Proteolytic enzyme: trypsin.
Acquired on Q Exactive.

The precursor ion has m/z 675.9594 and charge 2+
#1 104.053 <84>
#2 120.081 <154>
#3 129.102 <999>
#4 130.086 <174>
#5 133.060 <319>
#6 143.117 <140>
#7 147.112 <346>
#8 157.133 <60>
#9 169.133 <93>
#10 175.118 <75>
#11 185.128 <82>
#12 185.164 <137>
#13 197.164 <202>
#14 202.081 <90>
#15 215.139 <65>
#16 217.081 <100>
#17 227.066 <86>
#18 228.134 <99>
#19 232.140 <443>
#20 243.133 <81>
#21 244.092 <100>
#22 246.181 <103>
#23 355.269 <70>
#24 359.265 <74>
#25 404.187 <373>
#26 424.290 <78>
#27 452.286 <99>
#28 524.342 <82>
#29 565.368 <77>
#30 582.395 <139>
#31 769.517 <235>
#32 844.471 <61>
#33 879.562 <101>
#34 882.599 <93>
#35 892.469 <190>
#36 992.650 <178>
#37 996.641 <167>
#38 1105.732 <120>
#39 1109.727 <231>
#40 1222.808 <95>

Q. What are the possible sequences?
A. KLLNLPLSILVK, very high, 99%

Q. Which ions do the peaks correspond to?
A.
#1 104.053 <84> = ?
#2 120.081 <154> = ?
#3 129.102 <999> = y1-H2O
#4 130.086 <174> = y1-NH3
#5 133.060 <319> = ?
#6 143.117 <140> = ?
#7 147.112 <346> = y1
#8 157.133 <60> = ?
#9 169.133 <93> = ?
#10 175.118 <75> = ?
#11 185.128 <82> = ?
#12 185.164 <137> = ?
#13 197.164 <202> = ?
#14 202.081 <90> = ?
#15 215.139 <65> = ?
#16 217.081 <100> = ?
#17 227.066 <86> = ?
#18 228.134 <99> = ?
#19 232.140 <443> = ?
#20 243.133 <81> = ?
#21 244.092 <100> = ?
#22 246.181 <103> = y2
#23 355.269 <70> = b3
#24 359.265 <74> = y3
#25 404.187 <373> = ?
#26 424.290 <78> = ?
#27 452.286 <99> = b4-NH3
#28 524.342 <82> = internal PLSIL
#29 565.368 <77> = b5-NH3
#30 582.395 <139> = b5
#31 769.517 <235> = y7
#32 844.471 <61> = ?
#33 879.562 <101> = b8
#34 882.599 <93> = y8
#35 892.469 <190> = ?
#36 992.650 <178> = b9
#37 996.641 <167> = y9
#38 1105.732 <120> = b10
#39 1109.727 <231> = y10
#40 1222.808 <95> = y11

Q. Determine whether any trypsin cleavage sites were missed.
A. 1 left uncut: after K1.

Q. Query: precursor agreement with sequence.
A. The m/z calculates to 675.9578, so the error is +2.4 ppm.